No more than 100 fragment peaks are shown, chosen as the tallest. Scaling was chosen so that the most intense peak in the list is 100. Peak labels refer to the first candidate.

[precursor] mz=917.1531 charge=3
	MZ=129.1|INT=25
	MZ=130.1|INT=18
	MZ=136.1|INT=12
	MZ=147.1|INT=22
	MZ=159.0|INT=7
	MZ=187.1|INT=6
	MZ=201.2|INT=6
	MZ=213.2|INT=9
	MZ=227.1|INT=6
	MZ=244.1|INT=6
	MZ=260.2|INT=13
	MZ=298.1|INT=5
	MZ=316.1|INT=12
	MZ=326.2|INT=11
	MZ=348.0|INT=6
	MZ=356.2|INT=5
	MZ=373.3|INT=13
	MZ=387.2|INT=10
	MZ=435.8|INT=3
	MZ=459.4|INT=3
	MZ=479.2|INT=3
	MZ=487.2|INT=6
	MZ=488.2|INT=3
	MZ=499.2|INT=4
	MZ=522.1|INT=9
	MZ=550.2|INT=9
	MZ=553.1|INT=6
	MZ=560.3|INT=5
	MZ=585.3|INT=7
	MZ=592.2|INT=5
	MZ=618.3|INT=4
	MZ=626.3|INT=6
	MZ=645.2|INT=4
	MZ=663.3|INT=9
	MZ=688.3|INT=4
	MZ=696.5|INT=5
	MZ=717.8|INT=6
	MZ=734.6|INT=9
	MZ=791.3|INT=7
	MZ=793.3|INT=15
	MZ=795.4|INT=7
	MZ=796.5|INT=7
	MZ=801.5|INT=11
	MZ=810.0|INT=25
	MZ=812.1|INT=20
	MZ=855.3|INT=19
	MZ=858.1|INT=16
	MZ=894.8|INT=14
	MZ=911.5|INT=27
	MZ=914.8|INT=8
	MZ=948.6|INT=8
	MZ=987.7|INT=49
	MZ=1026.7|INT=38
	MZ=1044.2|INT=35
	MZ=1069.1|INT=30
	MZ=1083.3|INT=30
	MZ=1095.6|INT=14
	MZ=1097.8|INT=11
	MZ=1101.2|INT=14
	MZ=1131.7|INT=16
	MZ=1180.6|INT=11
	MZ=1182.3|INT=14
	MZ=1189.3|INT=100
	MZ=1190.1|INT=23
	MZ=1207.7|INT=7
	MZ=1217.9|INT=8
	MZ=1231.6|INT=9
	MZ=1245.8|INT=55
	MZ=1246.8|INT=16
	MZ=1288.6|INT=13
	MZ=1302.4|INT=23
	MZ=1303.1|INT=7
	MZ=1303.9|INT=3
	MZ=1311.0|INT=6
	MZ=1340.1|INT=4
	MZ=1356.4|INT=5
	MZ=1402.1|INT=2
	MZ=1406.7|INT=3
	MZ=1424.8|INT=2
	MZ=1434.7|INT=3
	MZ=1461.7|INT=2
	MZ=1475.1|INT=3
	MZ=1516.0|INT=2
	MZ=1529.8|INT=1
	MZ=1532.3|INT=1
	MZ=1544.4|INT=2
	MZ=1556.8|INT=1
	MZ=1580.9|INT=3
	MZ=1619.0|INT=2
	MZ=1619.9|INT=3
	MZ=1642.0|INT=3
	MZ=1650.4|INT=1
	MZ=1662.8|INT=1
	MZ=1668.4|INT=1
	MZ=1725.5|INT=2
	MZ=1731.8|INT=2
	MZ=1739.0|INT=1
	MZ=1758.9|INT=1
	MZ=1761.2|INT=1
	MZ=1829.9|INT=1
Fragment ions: nothing assigned
Interpretation: not identified
Neutral mass: 2748.437 Da

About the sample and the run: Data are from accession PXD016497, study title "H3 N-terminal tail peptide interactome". The sample derives from Xenopus laevis. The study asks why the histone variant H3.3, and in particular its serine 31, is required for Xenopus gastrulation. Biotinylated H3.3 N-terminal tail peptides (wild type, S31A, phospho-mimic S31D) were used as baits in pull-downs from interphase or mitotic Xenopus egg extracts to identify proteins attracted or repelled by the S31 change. Sample conditions: material: egg extract; extract: biotinylated H3.3 N-terminal tail peptide pull-down, streptavidin beads. Digestion enzyme: trypsin. Data were collected with HCD fragmentation on Orbitrap Fusion. Fragments were measured at unit resolution, so match them within 0.5 m/z.